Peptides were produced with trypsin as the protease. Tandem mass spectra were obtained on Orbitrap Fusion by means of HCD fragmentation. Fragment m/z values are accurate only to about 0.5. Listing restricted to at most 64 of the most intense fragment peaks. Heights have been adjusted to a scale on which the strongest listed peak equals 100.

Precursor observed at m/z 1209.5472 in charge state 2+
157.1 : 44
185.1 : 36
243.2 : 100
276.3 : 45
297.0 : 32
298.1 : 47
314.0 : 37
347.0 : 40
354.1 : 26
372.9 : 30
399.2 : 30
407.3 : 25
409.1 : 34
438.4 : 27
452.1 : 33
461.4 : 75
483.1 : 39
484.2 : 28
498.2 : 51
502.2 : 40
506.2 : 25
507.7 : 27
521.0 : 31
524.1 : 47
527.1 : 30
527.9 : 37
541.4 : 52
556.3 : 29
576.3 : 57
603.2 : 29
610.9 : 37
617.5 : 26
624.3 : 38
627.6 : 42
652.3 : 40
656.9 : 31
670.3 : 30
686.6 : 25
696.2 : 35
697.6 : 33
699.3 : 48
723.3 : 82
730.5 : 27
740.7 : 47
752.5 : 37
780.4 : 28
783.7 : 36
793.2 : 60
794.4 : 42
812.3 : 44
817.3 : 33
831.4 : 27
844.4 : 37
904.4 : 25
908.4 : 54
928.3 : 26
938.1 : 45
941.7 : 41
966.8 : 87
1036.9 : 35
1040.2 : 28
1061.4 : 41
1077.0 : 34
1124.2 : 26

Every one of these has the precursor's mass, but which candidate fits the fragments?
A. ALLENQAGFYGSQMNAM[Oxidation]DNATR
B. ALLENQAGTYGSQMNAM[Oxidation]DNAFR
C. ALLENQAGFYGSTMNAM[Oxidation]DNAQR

A, which is ALLENQAGFYGSQMNAM[Oxidation]DNATR.

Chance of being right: 0.98
Marked peaks:
mz,ion
157.1,a2 or y1-18
185.1,b2
276.3,y2
298.1,b3
399.2,a4
461.4,y4
541.4,b5
576.3,y5
723.3,y6
780.4,b8-17
908.4,y8